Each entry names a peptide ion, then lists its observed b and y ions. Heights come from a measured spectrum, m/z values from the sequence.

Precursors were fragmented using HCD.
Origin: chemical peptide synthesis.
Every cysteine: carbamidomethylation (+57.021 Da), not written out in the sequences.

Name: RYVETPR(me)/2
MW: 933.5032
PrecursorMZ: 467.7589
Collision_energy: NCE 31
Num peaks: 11
189.135 63 y1
286.187 25 y2
320.172 8 b2
387.235 53 y3
419.240 9 b3
516.278 29 y4
548.283 73 b4
615.346 68 y5
649.330 91 b5
746.383 8 b6
778.409 100 y6

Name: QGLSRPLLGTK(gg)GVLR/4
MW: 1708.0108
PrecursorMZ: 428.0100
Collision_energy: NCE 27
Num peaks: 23
175.119 9 y1
186.087 2 b2
288.203 20 y2
299.171 1 b3
343.719 10 y5(2+)
387.271 13 y3
394.243 13 y6(2+)
422.754 10 y7(2+)
433.266 7 b8(2+)
441.945 2 y11(3+)
444.293 100 y4
461.777 1 b9(2+)
470.956 7 y12(3+)
479.296 7 y8(2+)
508.651 5 y13(3+)
512.301 22 b10(2+)
527.658 3 y14(3+)
584.364 5 y10(2+)
686.431 7 y5
705.931 3 y12(2+)
787.478 4 y6
844.500 8 y7
1023.595 2 b10

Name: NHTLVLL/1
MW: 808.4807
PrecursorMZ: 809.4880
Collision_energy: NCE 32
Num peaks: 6
245.186 3 y2
252.109 100 b2
353.157 58 b3
466.241 58 b4
565.309 70 b5
678.393 21 b6

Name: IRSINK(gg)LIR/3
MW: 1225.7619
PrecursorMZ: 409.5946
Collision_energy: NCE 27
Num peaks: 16
175.119 32 y1
201.147 2 y3(2+)
270.192 5 b2
288.203 83 y2
292.679 2 b5(2+)
322.216 8 y4(2+)
357.224 8 b3
379.238 4 y5(2+)
401.287 100 y3
413.748 14 b6(2+)
470.309 23 b4
584.352 25 b5
643.425 12 y4
757.468 5 y5
826.489 4 b6
939.573 2 b7

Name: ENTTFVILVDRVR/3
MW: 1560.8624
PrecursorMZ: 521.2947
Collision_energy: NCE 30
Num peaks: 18
175.119 8 y1
215.648 4 y3(2+)
244.093 5 b2
274.187 3 y2
322.696 3 y5(2+)
345.140 1 b3
379.238 11 y6(2+)
430.288 8 y3
435.780 35 y7(2+)
485.314 64 y8(2+)
545.315 3 y4
558.848 100 y9(2+)
609.372 50 y10(2+)
644.384 3 y5
659.896 44 y11(2+)
716.917 7 y12(2+)
757.468 1 y6
870.552 1 y7